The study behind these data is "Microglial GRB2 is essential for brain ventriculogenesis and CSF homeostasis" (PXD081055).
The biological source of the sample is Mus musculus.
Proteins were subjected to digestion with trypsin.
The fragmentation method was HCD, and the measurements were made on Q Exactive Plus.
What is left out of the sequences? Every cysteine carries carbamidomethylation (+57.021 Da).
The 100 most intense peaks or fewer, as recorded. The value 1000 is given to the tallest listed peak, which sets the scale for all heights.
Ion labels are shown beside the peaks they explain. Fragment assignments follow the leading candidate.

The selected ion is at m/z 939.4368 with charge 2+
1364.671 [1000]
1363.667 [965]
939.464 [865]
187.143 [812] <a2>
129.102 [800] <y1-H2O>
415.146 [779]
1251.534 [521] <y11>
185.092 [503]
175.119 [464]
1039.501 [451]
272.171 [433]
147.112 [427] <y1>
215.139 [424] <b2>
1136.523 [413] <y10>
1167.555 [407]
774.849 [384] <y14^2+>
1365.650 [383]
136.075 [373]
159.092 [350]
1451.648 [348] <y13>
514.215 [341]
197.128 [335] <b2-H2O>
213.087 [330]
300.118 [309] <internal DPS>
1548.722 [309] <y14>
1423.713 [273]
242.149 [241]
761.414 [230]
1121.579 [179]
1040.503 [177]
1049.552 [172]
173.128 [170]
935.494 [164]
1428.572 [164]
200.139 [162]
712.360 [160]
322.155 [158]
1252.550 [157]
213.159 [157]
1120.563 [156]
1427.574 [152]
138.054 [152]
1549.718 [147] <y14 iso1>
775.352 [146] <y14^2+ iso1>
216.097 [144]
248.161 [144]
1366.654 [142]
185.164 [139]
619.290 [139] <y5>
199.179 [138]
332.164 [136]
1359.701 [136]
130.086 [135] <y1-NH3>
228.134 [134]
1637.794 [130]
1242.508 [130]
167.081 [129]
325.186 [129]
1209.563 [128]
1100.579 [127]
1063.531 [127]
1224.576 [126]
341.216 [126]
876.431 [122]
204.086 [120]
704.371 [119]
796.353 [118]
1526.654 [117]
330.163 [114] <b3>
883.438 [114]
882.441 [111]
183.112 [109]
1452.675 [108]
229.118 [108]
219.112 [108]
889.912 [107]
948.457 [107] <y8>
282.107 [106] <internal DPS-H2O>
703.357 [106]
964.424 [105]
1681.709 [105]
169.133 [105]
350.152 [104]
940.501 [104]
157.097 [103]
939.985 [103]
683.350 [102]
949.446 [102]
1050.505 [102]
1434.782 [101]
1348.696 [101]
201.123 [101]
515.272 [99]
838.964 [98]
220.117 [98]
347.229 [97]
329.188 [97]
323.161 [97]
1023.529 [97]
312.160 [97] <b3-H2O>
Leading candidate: TLDPSIDGMESLEDLDK, 0.99
Calculated monoisotopic mass: 1876.8612 Da | Error: -1.1 ppm | Share of listed intensity explained: 27% | Bond coverage: 8 of 16 | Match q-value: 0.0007 | Organism: Mus musculus